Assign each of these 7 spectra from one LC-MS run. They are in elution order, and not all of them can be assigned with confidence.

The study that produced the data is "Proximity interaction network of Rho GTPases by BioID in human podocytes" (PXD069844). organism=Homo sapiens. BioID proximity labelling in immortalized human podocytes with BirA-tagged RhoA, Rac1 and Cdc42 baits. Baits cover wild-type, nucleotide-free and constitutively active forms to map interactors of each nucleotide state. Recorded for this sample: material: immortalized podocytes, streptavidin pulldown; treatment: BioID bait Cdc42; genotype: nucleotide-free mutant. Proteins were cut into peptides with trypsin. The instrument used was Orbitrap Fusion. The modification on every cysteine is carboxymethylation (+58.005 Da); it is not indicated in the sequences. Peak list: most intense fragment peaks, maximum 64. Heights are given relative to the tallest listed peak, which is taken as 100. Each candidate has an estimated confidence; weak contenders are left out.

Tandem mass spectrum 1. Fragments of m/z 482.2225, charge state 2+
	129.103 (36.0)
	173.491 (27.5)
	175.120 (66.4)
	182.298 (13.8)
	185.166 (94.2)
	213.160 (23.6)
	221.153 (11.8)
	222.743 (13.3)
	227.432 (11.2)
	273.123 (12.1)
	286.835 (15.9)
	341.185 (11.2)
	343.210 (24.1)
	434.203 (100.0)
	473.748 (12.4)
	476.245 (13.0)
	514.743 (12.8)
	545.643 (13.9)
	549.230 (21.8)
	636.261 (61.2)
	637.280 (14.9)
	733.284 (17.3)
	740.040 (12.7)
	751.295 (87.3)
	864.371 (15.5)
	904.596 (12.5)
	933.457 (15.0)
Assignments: 175.120 = y1, 434.203 = y4, 549.230 = y5, 636.261 = y6, 751.295 = y7, 864.371 = y8, 213.160 = b2, 273.123 = y2-NH3, 733.284 = y7-H2O, 185.166 = a2
Best candidate: VLDSDGSDR (prob. 0.99)
Precursor error: -0.1 ppm | From protein: BAR/IMD domain-containing adapter protein 2 (BAIAP2, Q9UQB8)

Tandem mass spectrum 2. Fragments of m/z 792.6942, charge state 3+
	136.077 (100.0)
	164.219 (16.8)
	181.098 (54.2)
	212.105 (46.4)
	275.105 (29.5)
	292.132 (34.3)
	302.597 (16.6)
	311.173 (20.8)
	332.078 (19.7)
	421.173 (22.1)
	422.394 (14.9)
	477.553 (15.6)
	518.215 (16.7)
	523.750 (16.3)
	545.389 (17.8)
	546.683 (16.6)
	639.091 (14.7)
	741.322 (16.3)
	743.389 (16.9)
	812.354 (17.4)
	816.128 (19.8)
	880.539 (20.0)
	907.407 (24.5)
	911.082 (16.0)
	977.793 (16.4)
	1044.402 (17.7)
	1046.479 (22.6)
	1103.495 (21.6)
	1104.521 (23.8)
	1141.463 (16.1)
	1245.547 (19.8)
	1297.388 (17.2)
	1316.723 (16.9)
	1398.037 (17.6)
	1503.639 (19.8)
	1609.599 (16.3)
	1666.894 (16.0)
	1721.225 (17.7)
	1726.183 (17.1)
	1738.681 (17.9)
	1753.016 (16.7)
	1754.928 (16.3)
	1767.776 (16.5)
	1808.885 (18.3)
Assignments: 741.322 = y7, 812.354 = y8, 1046.479 = y10, 1103.495 = y11, 1503.639 = y15, 907.407 = y18 2+, 292.132 = b2, 421.173 = b3, 275.105 = b2-NH3, 311.173 = int. PNV, 136.077 = immonium Y
Best candidate: YQEAAPNVANNTGPHAASCFGAK (prob. 0.90)
Precursor error: +0.3 ppm | From protein: Catenin delta-1 (CTNND1, O60716)

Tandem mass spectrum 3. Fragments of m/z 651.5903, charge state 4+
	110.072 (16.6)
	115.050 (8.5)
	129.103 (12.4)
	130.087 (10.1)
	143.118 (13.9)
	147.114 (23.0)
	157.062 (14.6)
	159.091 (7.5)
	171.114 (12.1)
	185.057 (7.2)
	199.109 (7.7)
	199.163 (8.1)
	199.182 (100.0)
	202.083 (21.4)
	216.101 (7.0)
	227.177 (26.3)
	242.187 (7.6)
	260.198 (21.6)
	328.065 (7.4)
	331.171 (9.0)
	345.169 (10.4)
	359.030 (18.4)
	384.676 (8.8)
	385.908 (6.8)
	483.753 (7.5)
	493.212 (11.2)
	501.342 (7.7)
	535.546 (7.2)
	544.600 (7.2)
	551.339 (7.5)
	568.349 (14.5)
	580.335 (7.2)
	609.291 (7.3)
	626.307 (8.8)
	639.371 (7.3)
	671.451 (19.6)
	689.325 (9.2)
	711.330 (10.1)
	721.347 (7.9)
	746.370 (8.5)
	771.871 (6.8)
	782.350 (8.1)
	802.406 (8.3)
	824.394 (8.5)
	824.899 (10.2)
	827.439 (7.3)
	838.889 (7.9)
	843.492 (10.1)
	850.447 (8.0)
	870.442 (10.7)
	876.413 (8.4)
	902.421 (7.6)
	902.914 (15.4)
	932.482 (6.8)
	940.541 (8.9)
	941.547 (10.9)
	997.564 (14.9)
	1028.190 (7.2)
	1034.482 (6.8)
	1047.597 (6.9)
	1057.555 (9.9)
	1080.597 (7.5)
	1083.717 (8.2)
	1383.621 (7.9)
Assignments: 147.114 = y1, 260.198 = y2, 501.342 = y4, 671.451 = y6, 843.492 = y8, 940.541 = y9, 997.564 = y10, 932.482 = y17 2+, 227.177 = b2, 129.103 = y1-H2O, 130.087 = y1-NH3, 242.187 = y2-H2O, 850.447 = y16-NH3 2+, 870.442 = b8-NH3, 199.182 = a2, 110.072 = immonium H
Best candidate: LISNPTNFNHIAHM[Oxidation]GPGDGIQILK (prob. 0.90)
Precursor error: -0.2 ppm | From protein: Serine/threonine-protein kinase MRCK alpha (CDC42BPA, Q5VT25)

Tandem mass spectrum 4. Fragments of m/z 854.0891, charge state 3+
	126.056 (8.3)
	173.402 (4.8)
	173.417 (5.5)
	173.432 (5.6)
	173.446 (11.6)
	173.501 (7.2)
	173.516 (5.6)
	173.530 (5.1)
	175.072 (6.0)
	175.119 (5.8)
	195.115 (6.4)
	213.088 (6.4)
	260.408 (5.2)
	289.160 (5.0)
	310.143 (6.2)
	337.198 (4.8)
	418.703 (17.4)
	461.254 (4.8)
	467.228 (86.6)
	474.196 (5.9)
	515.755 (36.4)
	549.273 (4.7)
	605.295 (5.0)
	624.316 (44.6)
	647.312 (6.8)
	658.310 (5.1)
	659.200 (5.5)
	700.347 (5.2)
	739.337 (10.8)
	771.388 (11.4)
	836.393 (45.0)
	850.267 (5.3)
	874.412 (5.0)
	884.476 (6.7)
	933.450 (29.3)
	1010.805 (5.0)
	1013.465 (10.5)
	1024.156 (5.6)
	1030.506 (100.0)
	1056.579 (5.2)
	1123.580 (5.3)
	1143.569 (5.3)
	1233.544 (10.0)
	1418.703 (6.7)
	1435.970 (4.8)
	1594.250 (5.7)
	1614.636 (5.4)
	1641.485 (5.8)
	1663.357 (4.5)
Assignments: 175.119 = y1, 461.254 = y5, 624.316 = y6, 739.337 = y7, 836.393 = y8, 418.703 = y8 2+, 933.450 = y9, 467.228 = y9 2+, 1030.506 = y10, 515.755 = y10 2+, 1143.569 = y11, 175.072 = b2, 647.312 = b7, 1233.544 = b12, 1013.465 = y10-NH3, 700.347 = b14-H2O 2+, 195.115 = int. PP, 213.088 = int. PD, 310.143 = int. PPD
Best candidate: SSSTGNLLDKDDLAIPPPDYGAASR (prob. 0.90)
Precursor error: +0.1 ppm | From protein: BAR/IMD domain-containing adapter protein 2 (BAIAP2, Q9UQB8)

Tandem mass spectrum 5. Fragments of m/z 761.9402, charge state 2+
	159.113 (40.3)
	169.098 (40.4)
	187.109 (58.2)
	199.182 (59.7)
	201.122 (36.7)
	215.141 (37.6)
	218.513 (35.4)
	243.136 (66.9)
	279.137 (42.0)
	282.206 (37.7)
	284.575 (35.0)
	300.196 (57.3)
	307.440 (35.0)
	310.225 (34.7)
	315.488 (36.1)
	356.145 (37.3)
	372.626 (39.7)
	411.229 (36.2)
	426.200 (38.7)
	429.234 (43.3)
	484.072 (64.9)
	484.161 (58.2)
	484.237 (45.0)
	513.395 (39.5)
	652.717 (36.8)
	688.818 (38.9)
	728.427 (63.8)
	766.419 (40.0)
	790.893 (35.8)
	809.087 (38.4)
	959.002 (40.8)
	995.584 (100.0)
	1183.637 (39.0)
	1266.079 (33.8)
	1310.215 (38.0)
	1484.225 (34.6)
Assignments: 728.427 = y6, 995.584 = y9, 187.109 = b2, 300.196 = b3, 429.234 = b4, 169.098 = b2-H2O, 411.229 = b4-H2O, 159.113 = a2, 356.145 = int. PEE
Best candidate: SVIEVPAVPEEILK (prob. 0.90)
Precursor error: +0.3 ppm | From protein: Rho GTPase-activating protein 7 (DLC1, Q96QB1)

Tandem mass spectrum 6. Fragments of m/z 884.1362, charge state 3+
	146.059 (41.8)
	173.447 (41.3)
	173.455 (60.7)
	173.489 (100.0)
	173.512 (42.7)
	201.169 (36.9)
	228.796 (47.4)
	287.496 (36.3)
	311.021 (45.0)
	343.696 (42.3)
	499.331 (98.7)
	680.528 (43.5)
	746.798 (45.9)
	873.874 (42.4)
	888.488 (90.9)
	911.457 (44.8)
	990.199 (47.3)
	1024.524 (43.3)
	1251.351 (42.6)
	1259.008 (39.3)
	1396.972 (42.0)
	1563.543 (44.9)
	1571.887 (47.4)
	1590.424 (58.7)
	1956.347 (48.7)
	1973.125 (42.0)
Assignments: 499.331 = y5, 888.488 = y9, 911.457 = b8, 1024.524 = b9
Best candidate: LPSQENELLENPSVVLSTNSPAALK (prob. 0.60)

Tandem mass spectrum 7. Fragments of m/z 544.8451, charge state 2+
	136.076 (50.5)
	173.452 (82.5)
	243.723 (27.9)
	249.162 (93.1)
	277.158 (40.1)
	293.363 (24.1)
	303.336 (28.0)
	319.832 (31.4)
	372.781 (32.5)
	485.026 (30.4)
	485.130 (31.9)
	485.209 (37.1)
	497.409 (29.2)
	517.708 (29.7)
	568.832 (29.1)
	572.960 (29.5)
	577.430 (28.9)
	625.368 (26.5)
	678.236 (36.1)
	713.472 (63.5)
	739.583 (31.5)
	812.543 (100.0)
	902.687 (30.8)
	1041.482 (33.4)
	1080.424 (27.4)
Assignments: 713.472 = y6, 812.543 = y7, 277.158 = b2, 249.162 = a2, 136.076 = immonium Y
Best candidate: IYVLQLLAR (prob. 0.90)
Precursor error: +0.3 ppm | From protein: Gap junction gamma-1 protein (GJC1, P36383)